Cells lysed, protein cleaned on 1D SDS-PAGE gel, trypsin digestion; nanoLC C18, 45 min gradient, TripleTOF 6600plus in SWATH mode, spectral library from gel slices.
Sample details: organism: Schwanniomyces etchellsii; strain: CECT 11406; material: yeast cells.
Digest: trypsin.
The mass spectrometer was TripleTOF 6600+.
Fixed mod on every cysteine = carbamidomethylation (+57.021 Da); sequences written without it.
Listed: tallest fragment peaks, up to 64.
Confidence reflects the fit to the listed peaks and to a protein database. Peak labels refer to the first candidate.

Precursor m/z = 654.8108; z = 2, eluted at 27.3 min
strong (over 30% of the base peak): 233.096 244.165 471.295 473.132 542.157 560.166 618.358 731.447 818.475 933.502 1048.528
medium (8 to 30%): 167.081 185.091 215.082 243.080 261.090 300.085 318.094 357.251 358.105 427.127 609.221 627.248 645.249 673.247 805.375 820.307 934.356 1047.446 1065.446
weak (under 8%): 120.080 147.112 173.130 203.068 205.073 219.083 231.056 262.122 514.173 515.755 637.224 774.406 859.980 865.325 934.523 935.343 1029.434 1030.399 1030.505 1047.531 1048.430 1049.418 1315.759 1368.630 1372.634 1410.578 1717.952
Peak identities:
ion	m/z
y1	147.112
y2	244.165
y3	357.251
y4	471.295
y5	618.358
y6	731.447
y7	818.475
y8	933.502
y9	1048.528
b2	261.090
b9	1065.446
b2-18	243.080
b3-18	358.105
b4-18	473.132
b5-18	560.166
b6-18	673.247
b7-18	820.307
b8-18	934.356
b8-17	935.343
b9-18	1047.446
b9-17	1048.430
a2	233.096
internal DDS-18	300.085
internal DDS	318.094
imm. F	120.080
Peptide matches:
  EMDDSIFNLPK (0.99)
Formula: C57H89N13O20S | Calculated mass: 1307.6068 Da | Mass error: +0.2 ppm | Explained intensity: 76% | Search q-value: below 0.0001